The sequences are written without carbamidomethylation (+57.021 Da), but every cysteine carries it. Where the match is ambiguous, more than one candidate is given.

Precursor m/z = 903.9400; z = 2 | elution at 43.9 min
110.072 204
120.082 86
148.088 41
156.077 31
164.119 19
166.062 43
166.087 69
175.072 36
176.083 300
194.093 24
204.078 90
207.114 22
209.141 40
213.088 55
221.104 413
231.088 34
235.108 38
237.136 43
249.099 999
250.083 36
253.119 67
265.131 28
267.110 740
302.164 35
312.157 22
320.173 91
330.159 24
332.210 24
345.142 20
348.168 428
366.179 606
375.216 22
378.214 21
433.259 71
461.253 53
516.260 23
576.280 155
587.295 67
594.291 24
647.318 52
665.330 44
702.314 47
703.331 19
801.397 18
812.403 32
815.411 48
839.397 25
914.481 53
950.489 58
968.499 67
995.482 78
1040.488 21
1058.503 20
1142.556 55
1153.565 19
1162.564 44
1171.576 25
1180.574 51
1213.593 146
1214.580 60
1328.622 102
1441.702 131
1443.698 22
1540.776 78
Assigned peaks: y1 (166.087) | y2 (253.119) | y9 (995.482) | y10 (1142.556) | y11 (1213.593) | y12 (1328.622) | y13 (1441.702) | y14 (1540.776) | b2 (267.110) | b3 (366.179) | b5 (594.291) | b6 (665.330) | b7 (812.403) | b8 (968.499) | b10 (1180.574) | y2-H2O (235.108) | b2-H2O (249.099) | b3-H2O (348.168) | b4-H2O (461.253) | b5-H2O (576.280) | b6-H2O (647.318) | b8-H2O (950.489) | b10-H2O (1162.564) | internal-SS (175.072) | internal-HV-CO (209.141) | internal-PD (213.088) | internal-HV (237.136) | internal-PDV (312.157) | internal-AFR (375.216) | internal-FRPD (516.260) | immonium H (110.072) | immonium F (120.082)
Call: EHVIDAFRPDVTSSSF (confidence 99%)
Mods: none | Molecular formula: C80H119N21O27 | Mass error: +3.9 ppm | Explained intensity: 72% | Backbone bonds with an ion: 10 of 15 | Measured neutral mass: 1805.865 Da

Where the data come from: The sample material stems from Homo sapiens. Peptide fragmentation: HCD.